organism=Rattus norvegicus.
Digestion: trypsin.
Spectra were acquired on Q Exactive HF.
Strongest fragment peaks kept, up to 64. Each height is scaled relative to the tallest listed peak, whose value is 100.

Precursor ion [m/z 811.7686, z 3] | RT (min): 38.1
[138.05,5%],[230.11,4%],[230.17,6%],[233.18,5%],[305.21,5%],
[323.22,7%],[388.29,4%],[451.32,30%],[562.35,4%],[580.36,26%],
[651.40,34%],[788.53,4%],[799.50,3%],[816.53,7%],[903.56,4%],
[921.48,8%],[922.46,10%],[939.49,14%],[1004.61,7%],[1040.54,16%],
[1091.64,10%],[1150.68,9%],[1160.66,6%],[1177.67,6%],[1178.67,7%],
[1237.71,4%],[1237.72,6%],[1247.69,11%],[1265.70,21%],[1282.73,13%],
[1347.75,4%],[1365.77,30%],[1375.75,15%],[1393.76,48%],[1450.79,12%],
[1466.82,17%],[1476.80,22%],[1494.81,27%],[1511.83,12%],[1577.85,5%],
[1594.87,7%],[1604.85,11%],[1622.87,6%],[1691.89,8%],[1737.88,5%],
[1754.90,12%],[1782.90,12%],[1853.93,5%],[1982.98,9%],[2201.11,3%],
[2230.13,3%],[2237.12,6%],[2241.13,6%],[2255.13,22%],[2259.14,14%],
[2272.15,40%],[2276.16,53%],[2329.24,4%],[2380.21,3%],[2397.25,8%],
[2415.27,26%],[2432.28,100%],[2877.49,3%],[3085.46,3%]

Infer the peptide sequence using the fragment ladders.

For precursor m/z 811.7686 and charge 3+: neutral mass 2432.284 Da.

y fragments, read from the C-terminus, starting with one water and one proton (19.018):
y1 451.32: +432.30 = K(+304.21)
y2 580.36: +129.04 = E
y3 651.40: +71.04 = A
y5 939.49: +288.09 = perhaps C(+57.02) + Q (order unknown)
y6 1040.54: +101.05 = T
From the final y ion to the full peptide (MH+): 1392.75 = residues not identified by this step

b ladder from the N-terminus, baseline proton = 1.007:
b ion 816.53: +815.52 = residues not identified by this step
b ion 903.56: +87.03 = S
b ion 1004.61: +101.05 = T
b ion 1091.64: +87.03 = S
b ion 1178.67: +87.03 = S
b ion 1265.70: +87.03 = S
b ion 1393.76: +128.06 = Q
b ion 1494.81: +101.05 = T
b ion 1622.87: +128.06 = Q
b ion 1782.90: +160.03 = C(+57.02)
b ion 1853.93: +71.03 = A
b ion 1982.98: +129.05 = E
The gap from the last b ion to the whole peptide (MH+, less water) is 432.30, which corresponds to K(+304.21)

Sequence with mass gaps: <815.52>STSSSQTQC[+57.0215]AEK[+304.2071].

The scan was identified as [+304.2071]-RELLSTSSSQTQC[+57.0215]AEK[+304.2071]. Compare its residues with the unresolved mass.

815.52 Da is [+304.2071]-RELL, whose residues add up to 815.519.
Its calculated mass is 2432.283 Da, and the precursor gives 2432.284.

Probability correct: 98%
Fragment matches:
* 230.11 = internal QT
* 305.21 = cleaved tag
* 451.32 = y1
* 562.35 = y2-H2O
* 580.36 = y2
* 651.40 = y3
* 788.53 = a4
* 799.50 = b4-NH3
* 816.53 = b4
* 903.56 = b5
* 921.48 = y5-H2O
* 939.49 = y5
* 1004.61 = b6
* 1040.54 = y6
* 1091.64 = b7
* 1150.68 = a8
* 1160.66 = b8-H2O
* 1178.67 = b8
* 1237.71 = a9
* 1247.69 = b9-H2O
* 1265.70 = b9
* 1365.77 = a10
* 1375.75 = b10-H2O
* 1393.76 = b10
* 1466.82 = a11
* 1476.80 = b11-H2O
* 1494.81 = b11
* 1594.87 = a12
* 1604.85 = b12-H2O
* 1622.87 = b12
* 1754.90 = a13
* 1782.90 = b13
* 1853.93 = b14
* 1982.98 = b15